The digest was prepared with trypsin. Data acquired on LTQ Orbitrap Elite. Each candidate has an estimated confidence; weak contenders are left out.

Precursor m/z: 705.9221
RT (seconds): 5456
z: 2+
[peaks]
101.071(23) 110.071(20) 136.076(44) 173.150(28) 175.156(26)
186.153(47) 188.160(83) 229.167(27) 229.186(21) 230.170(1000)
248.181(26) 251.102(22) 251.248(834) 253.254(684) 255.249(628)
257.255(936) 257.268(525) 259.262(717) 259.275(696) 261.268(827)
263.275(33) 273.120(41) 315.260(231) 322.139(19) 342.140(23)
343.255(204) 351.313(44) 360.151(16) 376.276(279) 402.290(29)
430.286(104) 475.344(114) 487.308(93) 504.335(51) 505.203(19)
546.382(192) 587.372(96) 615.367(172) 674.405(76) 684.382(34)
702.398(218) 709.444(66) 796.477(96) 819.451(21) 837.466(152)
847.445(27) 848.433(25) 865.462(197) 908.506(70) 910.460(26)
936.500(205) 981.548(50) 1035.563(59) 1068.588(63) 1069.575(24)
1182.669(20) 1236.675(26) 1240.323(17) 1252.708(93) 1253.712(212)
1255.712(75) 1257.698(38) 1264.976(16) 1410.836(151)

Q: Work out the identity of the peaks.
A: 101.071 (Q immonium), 136.076 (Y immonium), 230.170 (whole tag), 273.120 (internal SGQ), 315.260 (a1), 322.139 (internal SYA), 343.255 (b1), 360.151 (internal SGQS), 376.276 (y1), 402.290 (a2), 430.286 (b2), 475.344 (y2), 487.308 (b3), 546.382 (y3), 587.372 (a4), 615.367 (b4), 674.405 (a5), 684.382 (b5-H2O), 702.398 (b5), 709.444 (y4), 796.477 (y5), 837.466 (a6), 847.445 (b6-H2O), 848.433 (b6-NH3), 865.462 (b6), 908.506 (a7), 936.500 (b7), 981.548 (y7), 1035.563 (b8), 1068.588 (y8), 1410.836 (parent)

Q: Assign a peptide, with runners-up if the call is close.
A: [+229.1629]-LSGQSYAVK[+229.1629]
Posterior probability: 99%

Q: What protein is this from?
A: Ribosomal protein S6 kinase (MGAL_10B027742, A0A8B6C8G8), residues 436 to 444.